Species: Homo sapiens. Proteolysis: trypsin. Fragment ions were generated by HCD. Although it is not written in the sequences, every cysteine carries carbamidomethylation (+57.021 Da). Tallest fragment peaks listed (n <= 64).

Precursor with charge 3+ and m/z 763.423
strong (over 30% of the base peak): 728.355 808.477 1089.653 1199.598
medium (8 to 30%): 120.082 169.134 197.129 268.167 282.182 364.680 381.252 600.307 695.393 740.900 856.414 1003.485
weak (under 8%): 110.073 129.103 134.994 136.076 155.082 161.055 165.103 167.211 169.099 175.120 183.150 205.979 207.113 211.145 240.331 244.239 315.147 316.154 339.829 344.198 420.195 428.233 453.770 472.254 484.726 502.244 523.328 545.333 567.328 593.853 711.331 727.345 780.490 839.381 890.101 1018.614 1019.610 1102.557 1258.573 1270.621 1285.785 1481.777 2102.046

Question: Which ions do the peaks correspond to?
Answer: imm. H = 110.07, imm. F = 120.08, b(2) = 155.08, int AP = 169.10, int PV-CO = 169.13, y(1) = 175.12, int LP-CO = 183.15, int PV = 197.13, int LP = 211.15, b(3) = 268.17, int PLA = 282.18, int WQ = 315.15, y(5)^2 = 316.15, int PVF = 344.20, y(6)^2 = 364.68, b(4) = 381.25, y(7)-NH3^2 = 420.20, int LWQ = 428.23, int PVFQ = 472.25, y(8)^2 = 502.24, b(5) = 567.33, y(10)^2 = 600.31, b(6) = 695.39, y(6)-NH3 = 711.33, y(6) = 728.36, y(13)^2 = 740.90, b(7) = 808.48, y(7)-NH3 = 839.38, y(7) = 856.41, y(8) = 1003.49, b(9) = 1018.61, b(9) isotope = 1019.61, b(10) = 1089.65, y(9) = 1102.56, y(10) = 1199.60, b(12) = 1285.79

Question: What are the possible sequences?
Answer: PGLLWQLPLAPVFQPTSHMR (confidence 0.99)

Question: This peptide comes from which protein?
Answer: Folylpolyglutamate synthase, mitochondrial (FPGS, Q05932), residues 333 to 352.

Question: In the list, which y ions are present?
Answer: y1, y5, y6, y7, y8, y9, y10 and y13.

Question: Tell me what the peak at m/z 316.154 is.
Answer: m/z 316.154 = y(5)^2; the last 5 residues (TSHMR), charge 2+.